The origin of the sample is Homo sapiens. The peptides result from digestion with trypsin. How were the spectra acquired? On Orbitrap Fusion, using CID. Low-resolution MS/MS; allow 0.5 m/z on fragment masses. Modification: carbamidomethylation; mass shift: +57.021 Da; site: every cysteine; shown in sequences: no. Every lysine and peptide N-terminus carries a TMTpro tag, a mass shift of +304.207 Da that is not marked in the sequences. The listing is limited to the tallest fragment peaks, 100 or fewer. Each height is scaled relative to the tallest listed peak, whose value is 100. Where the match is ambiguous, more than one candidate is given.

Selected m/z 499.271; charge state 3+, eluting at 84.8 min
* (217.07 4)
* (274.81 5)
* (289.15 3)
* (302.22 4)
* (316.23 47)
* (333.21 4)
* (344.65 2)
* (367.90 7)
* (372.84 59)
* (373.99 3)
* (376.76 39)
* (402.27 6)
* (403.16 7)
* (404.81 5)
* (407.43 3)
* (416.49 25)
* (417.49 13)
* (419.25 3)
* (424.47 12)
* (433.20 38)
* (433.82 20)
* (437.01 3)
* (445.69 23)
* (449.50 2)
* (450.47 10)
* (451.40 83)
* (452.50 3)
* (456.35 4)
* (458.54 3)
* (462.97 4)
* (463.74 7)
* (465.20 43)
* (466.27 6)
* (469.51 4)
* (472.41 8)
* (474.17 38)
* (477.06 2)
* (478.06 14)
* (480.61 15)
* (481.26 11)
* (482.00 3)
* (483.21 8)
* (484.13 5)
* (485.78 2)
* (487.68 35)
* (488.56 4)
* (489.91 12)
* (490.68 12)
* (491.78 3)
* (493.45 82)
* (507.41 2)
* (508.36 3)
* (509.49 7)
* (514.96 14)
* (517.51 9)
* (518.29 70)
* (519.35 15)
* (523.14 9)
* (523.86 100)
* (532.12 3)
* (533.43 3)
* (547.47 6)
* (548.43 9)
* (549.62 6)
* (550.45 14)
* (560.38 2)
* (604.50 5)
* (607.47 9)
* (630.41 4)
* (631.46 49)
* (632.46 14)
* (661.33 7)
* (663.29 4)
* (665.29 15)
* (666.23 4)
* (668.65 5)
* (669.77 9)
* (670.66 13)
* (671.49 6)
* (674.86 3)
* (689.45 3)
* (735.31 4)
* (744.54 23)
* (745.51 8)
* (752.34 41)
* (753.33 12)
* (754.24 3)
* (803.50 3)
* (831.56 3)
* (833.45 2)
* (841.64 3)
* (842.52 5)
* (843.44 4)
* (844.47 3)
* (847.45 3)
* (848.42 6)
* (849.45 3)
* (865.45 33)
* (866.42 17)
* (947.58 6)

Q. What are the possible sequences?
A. {"NVILSM(+15.99)DNNR": "confident, 98%"}

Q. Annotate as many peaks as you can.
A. 289.15 y2 +NR, 403.16 y3 +N, 518.29 y4 +D, 665.29 y5 +M(+15.99), 333.21 y5²⁺, 752.34 y6 +S, 376.76 y6²⁺, 865.45 y7 +L, 433.20 y7²⁺, 419.25 b1 +N, 631.46 b3 +VI, 744.54 b4 +L, 831.56 b5 +S, 416.49 b5²⁺, 424.47 y7-H2O²⁺, 489.91 y8²⁺ or b6²⁺, 493.45 parent-H2O³⁺, 519.35 y4 13C, 632.46 b3 13C, 666.23 y5 13C, 745.51 b4 13C, 753.33 y6 13C, 866.42 y7 13C

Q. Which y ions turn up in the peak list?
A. y2, y3, y4, y5, y6 and y7.